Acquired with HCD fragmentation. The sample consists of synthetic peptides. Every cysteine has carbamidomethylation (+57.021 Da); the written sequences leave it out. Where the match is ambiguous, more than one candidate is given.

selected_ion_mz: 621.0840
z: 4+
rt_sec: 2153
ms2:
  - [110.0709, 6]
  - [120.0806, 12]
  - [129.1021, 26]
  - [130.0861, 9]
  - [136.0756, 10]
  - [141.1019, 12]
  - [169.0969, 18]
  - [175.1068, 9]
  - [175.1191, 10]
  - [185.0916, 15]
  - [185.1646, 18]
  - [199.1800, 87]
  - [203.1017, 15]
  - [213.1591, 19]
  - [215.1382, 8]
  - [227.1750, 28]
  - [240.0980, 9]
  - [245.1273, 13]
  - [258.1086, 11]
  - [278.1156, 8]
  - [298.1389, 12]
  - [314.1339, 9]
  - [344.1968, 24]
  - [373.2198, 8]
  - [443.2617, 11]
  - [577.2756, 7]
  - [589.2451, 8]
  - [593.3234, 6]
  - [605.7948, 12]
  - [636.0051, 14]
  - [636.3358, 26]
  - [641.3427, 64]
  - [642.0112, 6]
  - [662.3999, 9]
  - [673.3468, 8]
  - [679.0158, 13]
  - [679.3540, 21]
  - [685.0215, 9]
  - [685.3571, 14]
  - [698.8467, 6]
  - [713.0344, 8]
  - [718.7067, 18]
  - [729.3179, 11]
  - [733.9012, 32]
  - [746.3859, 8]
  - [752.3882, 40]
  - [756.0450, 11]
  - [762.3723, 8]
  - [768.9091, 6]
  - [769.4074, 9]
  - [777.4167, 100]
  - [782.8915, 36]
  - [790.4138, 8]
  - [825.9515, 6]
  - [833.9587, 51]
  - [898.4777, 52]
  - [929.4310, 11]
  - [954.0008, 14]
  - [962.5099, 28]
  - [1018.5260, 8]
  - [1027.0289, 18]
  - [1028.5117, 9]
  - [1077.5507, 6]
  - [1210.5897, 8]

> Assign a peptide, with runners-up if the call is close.
* LLTTEQEISGKPHNRDINIFR	near certain

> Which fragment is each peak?
110.0709  Imm-H
120.0806  Imm-F
175.1068  TT-CO internal
175.1191  y1
185.0916  TT-H2O internal
199.1800  a2
203.1017  TT internal
215.1382  LT internal
227.1750  b2
240.0980  EQ-H2O internal
258.1086  EQ internal
641.3427  y10++
642.0112  y16+++
662.3999  y5
685.0215  y17+++
685.3571  y17+++ isotope
718.7067  y18+++
733.9012  y12++
752.3882  y19+++
768.9091  y13-NH3++
769.4074  y13-NH3++ isotope
777.4167  y6
833.9587  y14++
898.4777  y15++
954.0008  y16-NH3++
962.5099  y16++
1018.5260  y17-NH3++
1027.0289  y17++
1077.5507  y18++

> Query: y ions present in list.
y1, y5, y6, y10, y12, y14, y15, y16, y17, y18 and y19.

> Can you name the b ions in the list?
b2.

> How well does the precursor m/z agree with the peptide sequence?
Theoretical m/z = 621.0857, thus error = -2.7 ppm.

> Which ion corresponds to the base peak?
m/z 777.4167 corresponds to y6, i.e. the last 6 residues (DINIFR), charge 1+.